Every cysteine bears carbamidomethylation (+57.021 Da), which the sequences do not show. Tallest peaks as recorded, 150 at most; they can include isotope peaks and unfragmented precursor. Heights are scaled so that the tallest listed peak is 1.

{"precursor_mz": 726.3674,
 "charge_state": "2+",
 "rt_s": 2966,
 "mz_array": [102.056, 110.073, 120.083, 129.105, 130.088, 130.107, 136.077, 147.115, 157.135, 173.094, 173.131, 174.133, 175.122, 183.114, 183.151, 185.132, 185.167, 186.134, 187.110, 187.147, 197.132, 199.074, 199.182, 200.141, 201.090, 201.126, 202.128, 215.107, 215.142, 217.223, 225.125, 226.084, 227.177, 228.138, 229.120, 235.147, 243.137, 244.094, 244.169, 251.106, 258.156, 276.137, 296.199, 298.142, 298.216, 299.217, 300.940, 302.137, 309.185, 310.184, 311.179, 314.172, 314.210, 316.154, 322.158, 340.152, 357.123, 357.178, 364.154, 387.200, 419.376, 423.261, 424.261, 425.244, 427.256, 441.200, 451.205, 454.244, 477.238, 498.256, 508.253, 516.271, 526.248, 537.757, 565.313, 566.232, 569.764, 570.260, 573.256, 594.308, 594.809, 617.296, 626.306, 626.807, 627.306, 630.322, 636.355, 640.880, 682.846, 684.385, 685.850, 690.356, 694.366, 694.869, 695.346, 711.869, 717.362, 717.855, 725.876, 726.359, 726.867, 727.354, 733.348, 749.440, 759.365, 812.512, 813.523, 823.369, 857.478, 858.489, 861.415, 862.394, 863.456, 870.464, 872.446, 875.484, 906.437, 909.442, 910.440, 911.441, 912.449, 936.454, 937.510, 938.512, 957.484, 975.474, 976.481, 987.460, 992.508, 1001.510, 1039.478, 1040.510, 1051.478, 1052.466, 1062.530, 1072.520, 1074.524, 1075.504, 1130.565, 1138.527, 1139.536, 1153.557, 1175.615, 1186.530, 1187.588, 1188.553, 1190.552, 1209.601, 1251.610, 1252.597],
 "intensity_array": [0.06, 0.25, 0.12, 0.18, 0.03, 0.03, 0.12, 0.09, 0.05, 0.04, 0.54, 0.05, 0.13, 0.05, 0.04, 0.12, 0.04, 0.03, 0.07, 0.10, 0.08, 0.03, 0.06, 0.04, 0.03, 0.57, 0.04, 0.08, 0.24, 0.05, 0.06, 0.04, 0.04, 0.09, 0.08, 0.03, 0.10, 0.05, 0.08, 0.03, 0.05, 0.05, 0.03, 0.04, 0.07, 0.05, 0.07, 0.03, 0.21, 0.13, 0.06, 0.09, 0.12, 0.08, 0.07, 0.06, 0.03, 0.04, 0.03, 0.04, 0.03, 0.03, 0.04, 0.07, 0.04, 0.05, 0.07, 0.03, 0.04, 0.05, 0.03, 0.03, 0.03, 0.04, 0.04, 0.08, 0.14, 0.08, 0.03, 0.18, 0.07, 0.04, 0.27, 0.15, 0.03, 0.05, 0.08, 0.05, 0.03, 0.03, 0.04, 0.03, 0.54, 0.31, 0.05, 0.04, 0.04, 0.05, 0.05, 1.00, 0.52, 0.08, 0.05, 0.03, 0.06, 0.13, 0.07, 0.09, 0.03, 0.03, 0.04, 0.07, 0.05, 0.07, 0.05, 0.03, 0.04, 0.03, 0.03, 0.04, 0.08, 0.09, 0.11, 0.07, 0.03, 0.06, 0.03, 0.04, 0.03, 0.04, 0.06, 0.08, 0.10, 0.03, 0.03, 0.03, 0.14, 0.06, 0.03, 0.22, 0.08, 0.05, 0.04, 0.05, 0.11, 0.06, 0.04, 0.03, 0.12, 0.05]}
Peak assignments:
- y1 +R, 175.122
- y2 +M[Oxidation], 322.158
- y3 +E, 451.205
- y4 +D, 566.232
- y6 +EK, 823.369
- y7 +L, 936.454
- y8 +D, 1051.478
- y8++, 526.248
- y9 +S, 1138.527
- y9++, 569.764
- y10 +L, 1251.610
- y10++, 626.306
- y11++ +I, 682.846
- b2 +SI, 201.126
- b3 +L, 314.210
- b5 +SD, 516.271
- b9, 1001.510
- b10 +E, 1130.565
- y9-CH4SO, 1074.524
- y10-CH4SO++, 594.308
- y10-H2O++, 617.296
- b2-H2O, 183.114
- b3-H2O, 296.199
- b5-H2O, 498.256
- a2, 173.131
- precursor-CH4SO++, 694.366
- precursor-H2O++, 717.362
- precursor-NH3++, 717.855
- int(LSD-H2O), 298.142
- int(LSD), 316.154
- imm(E), 102.056
- a2 isotope, 174.133
- b2 isotope, 202.128
- y10-CH4SO++ isotope, 594.809
- y10++ isotope, 626.807
- y10++ 2nd isotope, 627.306
- precursor-CH4SO++ isotope, 694.869
- y9 isotope, 1139.536
Candidate: SILSDLEKDEM[Oxidation]R
Est. probability: 99%
Modifications: oxidation on M11 | Monoisotopic mass: 1450.6974 Da | Precursor error: +15.8 ppm | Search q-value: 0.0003 | Protein: Polyribonucleotide nucleotidyltransferase (pnp, A0A1D2KHP7) | Location: 299-310 | Protein's organism: Brochothrix thermosphacta | Observed mass: 1450.720 Da

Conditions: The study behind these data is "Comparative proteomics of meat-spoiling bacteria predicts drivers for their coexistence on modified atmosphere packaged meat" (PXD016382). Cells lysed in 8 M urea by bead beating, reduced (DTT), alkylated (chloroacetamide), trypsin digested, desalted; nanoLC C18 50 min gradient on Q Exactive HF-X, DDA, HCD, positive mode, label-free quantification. Sample details: material: bacterial cells; medium: meat simulation medium; time: exponential growth phase. Cleavage enzyme: trypsin. Recorded with HCD fragmentation (instrument: Q Exactive HF-X).